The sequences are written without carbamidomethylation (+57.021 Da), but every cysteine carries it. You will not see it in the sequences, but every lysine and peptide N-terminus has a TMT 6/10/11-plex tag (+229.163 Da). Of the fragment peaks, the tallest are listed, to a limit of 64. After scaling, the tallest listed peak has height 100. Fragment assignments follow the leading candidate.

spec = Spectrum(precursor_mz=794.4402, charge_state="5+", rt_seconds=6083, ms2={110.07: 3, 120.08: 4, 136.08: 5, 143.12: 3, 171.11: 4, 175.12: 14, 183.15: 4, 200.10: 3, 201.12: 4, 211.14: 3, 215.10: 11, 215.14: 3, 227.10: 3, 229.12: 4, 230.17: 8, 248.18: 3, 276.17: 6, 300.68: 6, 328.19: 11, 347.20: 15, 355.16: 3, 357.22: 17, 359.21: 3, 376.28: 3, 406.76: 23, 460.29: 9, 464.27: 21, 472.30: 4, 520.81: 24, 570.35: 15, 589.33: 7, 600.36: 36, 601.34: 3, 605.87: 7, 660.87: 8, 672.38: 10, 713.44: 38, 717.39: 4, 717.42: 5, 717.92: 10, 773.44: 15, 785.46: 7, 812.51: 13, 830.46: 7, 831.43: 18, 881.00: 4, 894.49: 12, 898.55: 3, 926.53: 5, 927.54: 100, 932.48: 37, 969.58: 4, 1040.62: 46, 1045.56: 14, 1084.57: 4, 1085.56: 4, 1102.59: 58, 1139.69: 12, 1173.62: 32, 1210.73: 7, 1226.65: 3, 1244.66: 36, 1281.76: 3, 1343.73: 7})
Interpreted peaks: 175.12 -> y1 +R | 601.34 -> y5 | 672.38 -> y6 +A | 785.46 -> y7 +L | 898.55 -> y8 +L | 969.58 -> y9 +A | 1040.62 -> y10 +A | 520.81 -> y10^2+ | 660.87 -> b9^2+ | 717.42 -> b10^2+ +L | 830.46 -> b12^2+ +PE | 894.49 -> b13^2+ +Q | 136.08 -> immonium Y | 230.17 -> intact tag
Top hit: TVLTIYREDLPEQPLTQTTDAAEIAALLAQQGLR (probable, 90%)
Elemental formula: C172[13C]4H292N45[15N]O57
Calculated monoisotopic mass: 3967.1469 Da
Precursor error: +4.5 ppm
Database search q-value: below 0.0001
Precursor neutral mass: 3967.165 Da
Order taken from the database: T1-D9, P11-E12, P14-I24, Q30-L33
Looks chimeric with: ELQIVDLVAAGLTNQEIATR/3 at m/z 795.12, with 276.17 -> y2 | 347.20 -> y3 | 460.29 -> y4 | 472.30 -> b2 | 589.33 -> y5 | 600.36 -> b3 | 713.44 -> b4 | 717.39 -> y6 | 812.51 -> b5 | 831.43 -> y7 | 927.54 -> b6 | 932.48 -> y8 | 1045.56 -> y9 | 1102.59 -> y10 | 1139.69 -> b8 | 1173.62 -> y11 | 1210.73 -> b9 | 1244.66 -> y12 | 1281.76 -> b10 | 1343.73 -> y13

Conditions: Sample origin: Synechococcus elongatus PCC 7942 = FACHB-805. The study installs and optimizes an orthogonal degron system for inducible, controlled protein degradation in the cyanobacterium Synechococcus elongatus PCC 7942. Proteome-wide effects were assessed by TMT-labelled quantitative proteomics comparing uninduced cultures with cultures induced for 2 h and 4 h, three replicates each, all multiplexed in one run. Enzymatic digestion was performed using trypsin.